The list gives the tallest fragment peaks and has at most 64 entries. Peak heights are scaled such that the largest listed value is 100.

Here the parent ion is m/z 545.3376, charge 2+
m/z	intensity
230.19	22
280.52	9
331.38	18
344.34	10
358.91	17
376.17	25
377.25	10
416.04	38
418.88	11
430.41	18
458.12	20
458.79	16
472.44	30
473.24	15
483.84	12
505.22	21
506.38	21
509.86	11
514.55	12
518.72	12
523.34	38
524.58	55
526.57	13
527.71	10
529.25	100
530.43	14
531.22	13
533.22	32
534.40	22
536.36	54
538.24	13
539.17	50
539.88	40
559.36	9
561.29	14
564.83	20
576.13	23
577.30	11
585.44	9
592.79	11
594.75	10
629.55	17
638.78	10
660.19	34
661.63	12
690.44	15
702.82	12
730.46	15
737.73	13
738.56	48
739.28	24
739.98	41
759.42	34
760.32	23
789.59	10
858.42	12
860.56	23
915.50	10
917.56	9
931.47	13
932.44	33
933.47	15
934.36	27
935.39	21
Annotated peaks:
y5: 529.25
y7 +VM: 759.42
b3 +[+229.1629]-TVM: 561.29
b6 +VVV: 858.42
b7 +G: 915.50
a3: 533.22
y6 or b4: 660.19
precursor-H2O++: 536.36
y5 M+1: 530.43
Possible sequences:
1. [+229.1629]-TVMVVVGR, very strong
Modified residues: a TMT 6/10/11-plex tag on the N-terminus | Precursor error: +2.5 ppm | Intensity explained: 22% | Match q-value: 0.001 | Measured neutral mass: 1088.661 Da | Stretches of unproven order: V2-M3

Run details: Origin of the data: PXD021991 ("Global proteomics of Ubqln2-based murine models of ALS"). Species in the dataset: Homo sapiens and Mus musculus. Experimental condition: material: hippocampus; tmt channels: Ubqln2 knockout and wild type littermates mixed; method: TMT10-plex SPS-MS3, Orbitrap Fusion; fraction: 1. Cleaved with trypsin. Dissociation method: CID. MS2 resolution: low (0.5 m/z tolerance).